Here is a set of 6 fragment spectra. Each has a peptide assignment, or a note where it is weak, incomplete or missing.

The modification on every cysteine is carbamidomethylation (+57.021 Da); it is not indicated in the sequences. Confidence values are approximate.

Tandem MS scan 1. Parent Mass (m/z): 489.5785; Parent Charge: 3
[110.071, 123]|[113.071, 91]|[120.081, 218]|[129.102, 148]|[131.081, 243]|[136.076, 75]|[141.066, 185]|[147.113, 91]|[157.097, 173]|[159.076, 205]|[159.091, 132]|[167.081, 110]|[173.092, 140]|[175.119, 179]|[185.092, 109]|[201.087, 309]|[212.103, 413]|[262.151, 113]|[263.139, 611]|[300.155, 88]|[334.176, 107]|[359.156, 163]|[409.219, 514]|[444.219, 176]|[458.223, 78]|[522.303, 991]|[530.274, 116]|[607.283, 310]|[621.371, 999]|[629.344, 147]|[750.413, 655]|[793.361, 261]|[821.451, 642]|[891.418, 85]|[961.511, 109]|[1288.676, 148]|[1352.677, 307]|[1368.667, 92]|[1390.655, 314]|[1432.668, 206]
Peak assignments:
147.113: y1 +K
530.274: y4 +HVM(ox)
629.344: y5 +V
1352.677: y12
212.103: b2 +NP
129.102: y1-H2O
1288.676: y12-CH4SO
110.071: Imm-H
120.081: Imm-F
Peptide candidates:
1. NPGLHFGDVHVM(ox)K (fairly high)
Modified residues: oxidation on M12
Formula: C65H99N19O18S
Cleavages seen: 5 of 12

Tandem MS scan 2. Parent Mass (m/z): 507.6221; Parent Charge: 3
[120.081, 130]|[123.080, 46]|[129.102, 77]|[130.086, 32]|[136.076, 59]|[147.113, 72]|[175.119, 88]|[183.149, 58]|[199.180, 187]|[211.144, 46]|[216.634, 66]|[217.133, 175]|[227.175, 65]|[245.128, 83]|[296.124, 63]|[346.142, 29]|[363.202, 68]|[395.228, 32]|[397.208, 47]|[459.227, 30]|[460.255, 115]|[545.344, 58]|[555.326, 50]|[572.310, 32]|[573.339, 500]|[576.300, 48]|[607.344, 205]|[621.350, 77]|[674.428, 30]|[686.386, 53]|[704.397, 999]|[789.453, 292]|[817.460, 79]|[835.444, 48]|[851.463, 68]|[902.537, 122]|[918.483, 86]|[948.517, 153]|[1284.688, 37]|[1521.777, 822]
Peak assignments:
147.113: y1 +K
397.208: y3 +SY
607.344: y5 +PL
704.397: y6 +P
851.463: y7 +F
948.517: y8 +P
363.202: b3 +KFS
460.255: b4 +P
573.339: b5 +I
817.460: b7 +PF
129.102: y1-H2O
130.086: y1-NH3
686.386: y6-H2O
555.326: b5-H2O
545.344: a5
183.149: internal PI-CO
211.144: internal PI
217.133: internal PF-CO
245.128: internal PF
395.228: internal SPIP
120.081: Imm-F
136.076: Imm-Y
Peptide candidates:
1. KFSPIPFPPLSYK (high)
Modified residues: none
Formula: C77H113N15O17
Cleavages seen: 8 of 12

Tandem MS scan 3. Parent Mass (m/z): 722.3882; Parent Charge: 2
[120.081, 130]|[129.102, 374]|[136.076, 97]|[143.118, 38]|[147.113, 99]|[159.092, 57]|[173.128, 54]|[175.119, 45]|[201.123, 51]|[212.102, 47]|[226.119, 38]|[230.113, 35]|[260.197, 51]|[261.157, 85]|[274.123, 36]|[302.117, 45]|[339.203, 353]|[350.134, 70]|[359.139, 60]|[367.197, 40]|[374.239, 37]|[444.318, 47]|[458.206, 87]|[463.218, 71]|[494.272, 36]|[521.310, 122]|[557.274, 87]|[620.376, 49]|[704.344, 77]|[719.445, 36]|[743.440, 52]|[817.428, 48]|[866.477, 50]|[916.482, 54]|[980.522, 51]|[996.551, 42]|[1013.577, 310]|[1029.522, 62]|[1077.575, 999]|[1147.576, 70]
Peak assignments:
147.113: y1 +K
261.157: y2 +N
374.239: y3 +L
521.310: y4 +F
620.376: y5 +V
719.445: y6 +V
866.477: y7 +M(ox)
980.522: y8 +N
1077.575: y9 +P
367.197: b4
129.102: y1-H2O
1013.577: y9-CH4SO
339.203: a4
212.102: internal PN
359.139: internal PNM(ox)
458.206: internal VPNM(ox)
557.274: internal PNM(ox)VV
704.344: internal PNM(ox)VVF
120.081: Imm-F
Peptide candidates:
1. (pyro)-QVGVPNM(ox)VVFLNK (high)
Modified residues: cyclisation to pyroglutamate on the N-terminus and oxidation on M7
Formula: C66H106N16O18S
Cleavages seen: 9 of 12

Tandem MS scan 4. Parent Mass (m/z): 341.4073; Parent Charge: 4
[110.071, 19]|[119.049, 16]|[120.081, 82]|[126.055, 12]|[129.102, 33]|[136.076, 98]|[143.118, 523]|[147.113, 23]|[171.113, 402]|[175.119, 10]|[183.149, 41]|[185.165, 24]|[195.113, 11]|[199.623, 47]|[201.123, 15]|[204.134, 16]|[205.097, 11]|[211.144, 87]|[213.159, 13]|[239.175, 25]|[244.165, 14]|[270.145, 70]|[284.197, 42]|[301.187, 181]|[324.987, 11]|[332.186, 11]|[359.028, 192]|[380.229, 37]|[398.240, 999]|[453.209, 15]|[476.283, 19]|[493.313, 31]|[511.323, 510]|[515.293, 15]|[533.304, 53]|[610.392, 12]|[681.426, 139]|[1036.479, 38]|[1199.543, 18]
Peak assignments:
147.113: y1 +K
1036.479: y9
1199.543: y10 +Y
129.102: y1-H2O
110.071: Imm-H
136.076: Imm-Y
Peptide candidates:
1. YYHDNTDHGLK (fairly high)
Modified residues: none
Formula: C60H83N17O20
Cleavages seen: 3 of 10

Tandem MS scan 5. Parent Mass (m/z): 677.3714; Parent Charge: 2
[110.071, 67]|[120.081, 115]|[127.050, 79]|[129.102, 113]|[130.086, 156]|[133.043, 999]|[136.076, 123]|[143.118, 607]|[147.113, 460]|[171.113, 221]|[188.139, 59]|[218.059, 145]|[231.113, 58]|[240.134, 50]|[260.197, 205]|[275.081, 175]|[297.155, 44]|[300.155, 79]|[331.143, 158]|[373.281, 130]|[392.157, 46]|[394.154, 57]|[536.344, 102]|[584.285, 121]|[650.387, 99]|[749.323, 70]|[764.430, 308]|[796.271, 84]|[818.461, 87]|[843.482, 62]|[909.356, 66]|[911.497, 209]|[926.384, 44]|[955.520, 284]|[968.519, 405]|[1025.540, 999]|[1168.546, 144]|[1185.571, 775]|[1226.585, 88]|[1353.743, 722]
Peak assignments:
147.113: y1 +K
818.461: y8
955.520: y9 +H
300.155: b3 +ADL
129.102: y1-H2O
130.086: y1-NH3
1353.743: parent
110.071: Imm-H
Peptide candidates:
1. ADLVHSAATLLDK (fairly high)
Modified residues: none
Formula: C59H100N16O20
Cleavages seen: 4 of 12

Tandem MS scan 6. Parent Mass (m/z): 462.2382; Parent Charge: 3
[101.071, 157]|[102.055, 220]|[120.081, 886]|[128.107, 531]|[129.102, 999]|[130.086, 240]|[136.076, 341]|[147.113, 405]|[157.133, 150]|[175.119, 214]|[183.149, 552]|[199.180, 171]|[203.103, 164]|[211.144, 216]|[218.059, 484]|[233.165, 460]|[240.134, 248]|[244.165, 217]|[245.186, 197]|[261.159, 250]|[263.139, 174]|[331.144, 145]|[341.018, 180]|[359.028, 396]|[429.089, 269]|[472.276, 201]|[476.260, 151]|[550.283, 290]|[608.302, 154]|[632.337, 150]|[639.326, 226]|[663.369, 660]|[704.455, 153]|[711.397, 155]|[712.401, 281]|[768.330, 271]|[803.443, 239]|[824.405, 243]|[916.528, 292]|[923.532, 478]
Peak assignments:
147.113: y1 +K
261.159: y3 +GG
129.102: y1-H2O
130.086: y1-NH3
120.081: Imm-F
Peptide candidates:
1. KLNFDMDLFGGK (very low)
2. LVFSNAMTYNPK (very low)

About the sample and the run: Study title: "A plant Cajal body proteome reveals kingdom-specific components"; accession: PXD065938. The sample derives from Nicotiana benthamiana. Proteins were digested with trypsin. Fragments with a clear isotope pattern were recalculated as singly charged ions.